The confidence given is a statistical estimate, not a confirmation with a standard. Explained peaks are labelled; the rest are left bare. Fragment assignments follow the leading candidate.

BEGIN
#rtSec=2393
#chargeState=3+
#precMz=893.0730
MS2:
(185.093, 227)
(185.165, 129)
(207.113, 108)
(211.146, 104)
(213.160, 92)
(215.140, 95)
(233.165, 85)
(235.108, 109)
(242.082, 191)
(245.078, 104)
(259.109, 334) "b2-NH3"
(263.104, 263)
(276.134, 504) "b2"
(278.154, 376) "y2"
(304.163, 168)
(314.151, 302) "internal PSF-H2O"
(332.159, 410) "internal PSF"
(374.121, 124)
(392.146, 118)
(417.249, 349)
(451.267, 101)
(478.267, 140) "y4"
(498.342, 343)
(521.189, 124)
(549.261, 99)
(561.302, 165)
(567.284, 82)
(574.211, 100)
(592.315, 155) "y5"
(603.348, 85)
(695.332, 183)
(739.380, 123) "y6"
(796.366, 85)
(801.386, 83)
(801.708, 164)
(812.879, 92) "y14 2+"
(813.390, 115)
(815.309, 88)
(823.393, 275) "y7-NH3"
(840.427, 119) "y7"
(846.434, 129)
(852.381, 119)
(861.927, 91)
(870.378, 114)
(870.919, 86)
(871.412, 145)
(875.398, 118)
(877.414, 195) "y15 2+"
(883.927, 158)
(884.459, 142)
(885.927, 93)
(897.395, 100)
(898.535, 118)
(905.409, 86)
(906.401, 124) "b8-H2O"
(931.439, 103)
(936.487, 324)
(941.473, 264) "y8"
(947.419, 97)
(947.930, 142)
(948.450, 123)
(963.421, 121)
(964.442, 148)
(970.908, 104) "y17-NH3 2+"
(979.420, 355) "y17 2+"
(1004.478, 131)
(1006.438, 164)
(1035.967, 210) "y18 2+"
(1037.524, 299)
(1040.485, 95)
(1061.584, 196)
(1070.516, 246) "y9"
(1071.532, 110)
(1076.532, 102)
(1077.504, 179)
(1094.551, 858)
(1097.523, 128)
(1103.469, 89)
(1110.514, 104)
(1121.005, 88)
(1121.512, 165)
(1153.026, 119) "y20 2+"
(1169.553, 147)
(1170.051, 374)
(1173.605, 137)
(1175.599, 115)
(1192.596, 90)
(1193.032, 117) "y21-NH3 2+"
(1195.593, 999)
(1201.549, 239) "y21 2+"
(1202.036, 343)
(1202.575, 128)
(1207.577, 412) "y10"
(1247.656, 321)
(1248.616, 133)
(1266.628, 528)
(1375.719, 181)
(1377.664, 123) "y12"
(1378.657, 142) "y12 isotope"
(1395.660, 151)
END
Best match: FQPSFLGM[+15.9949]ESC[+57.0215]GIHETTFNSIMK
Estimated probability: 0.99
Modifications: oxidation on M8 and carbamidomethylation on C11
Theoretical neutral mass: 2676.2022 Da
Precursor error: -1.9 ppm
Explained intensity: 30%
Cleavages seen: 15 of 22
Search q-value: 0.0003
Neutral mass: 2676.197 Da
Peptide ends: one end was not made by the enzyme
Order not shown by the fragments: F1-Q2, S4-F5, G7-M8, S10-C11, G12-I13, S20-I21, M22-K23

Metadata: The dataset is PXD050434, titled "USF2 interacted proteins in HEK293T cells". The sample under study is from Homo sapiens. Sample conditions: strain: HEK293T; material: cells; genotype: overexpression of GFP-USF2; treatment: GFP-Trap pull-down (bait GFP-USF2); extract: GFP-Trap eluate. The proteins were cleaved with trypsin. Mass spectrometer Orbitrap Exploris 240, fragmentation HCD.